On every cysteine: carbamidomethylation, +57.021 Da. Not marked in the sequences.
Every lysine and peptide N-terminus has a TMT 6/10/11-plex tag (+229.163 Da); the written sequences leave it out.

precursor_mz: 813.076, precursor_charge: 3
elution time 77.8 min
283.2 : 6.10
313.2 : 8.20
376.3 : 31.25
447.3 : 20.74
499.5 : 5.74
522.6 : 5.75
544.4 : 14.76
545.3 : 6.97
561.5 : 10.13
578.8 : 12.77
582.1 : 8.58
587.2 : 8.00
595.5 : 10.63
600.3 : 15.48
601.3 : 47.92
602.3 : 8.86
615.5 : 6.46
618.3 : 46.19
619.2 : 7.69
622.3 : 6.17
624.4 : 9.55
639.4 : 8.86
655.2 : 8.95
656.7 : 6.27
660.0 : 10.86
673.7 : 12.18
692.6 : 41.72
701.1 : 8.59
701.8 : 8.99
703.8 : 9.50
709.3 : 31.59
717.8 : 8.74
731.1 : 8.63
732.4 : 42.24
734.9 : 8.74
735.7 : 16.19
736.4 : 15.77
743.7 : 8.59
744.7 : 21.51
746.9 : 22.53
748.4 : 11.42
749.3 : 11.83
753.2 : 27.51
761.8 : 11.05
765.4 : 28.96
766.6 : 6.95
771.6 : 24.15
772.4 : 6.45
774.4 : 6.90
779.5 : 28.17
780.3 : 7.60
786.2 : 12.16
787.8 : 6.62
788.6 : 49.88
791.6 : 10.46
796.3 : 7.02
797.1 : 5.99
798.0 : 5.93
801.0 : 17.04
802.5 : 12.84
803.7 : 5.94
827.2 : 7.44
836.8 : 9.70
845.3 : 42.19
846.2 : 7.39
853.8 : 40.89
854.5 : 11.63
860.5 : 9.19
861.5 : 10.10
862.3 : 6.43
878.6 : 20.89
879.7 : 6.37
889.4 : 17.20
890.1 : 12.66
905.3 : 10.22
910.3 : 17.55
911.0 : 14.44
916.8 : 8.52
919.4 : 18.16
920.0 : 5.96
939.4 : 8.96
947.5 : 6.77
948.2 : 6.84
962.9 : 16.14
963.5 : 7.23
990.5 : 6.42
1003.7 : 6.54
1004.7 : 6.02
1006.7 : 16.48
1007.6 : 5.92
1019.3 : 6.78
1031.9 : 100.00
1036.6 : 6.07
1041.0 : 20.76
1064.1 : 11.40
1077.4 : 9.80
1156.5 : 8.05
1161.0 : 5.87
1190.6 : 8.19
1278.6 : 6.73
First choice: YFDSFGD[Dehydrated]LSSASAIM[Oxidation]GNAK (55%) or YFDS[Dehydrated]FGDLSSASAIM[Oxidation]GNAK (20%) or YFD[Dehydrated]SFGDLSSASAIM[Oxidation]GNAK (5%) or anything else (20%)
Localization is not certain.
What each peak is for the first candidate: 376.3 -> y1, 447.3 -> y2, 544.4 -> y3-NH3, 601.3 -> y4-NH3, 602.3 -> y4-NH3 iso1, 618.3 -> y4, 619.2 -> y4 iso1, 622.3 -> b9^2, 692.6 -> b11-H2O^2, 748.4 -> y5-NH3, 765.4 -> y5, 766.6 -> y5 iso1, 836.8 -> b14^2, 860.5 -> y6-H2O, 878.6 -> y6, 879.7 -> y6 iso1, 889.4 -> b5, 1031.9 -> b18^2, 1036.6 -> y8, 1156.5 -> b8

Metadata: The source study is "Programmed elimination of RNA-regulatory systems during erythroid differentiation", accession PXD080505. Organisms in this study: Homo sapiens and Mus musculus. Experimental condition: material: sorted blood reticulocytes; method: TMT multiplexed, SPS-MS3 with FAIMS; fraction: BPRP fraction 10. Enzymatic digestion was performed using trypsin. MS/MS fragmentation: CID. The fragment scans are low resolution (about ±0.5 m/z).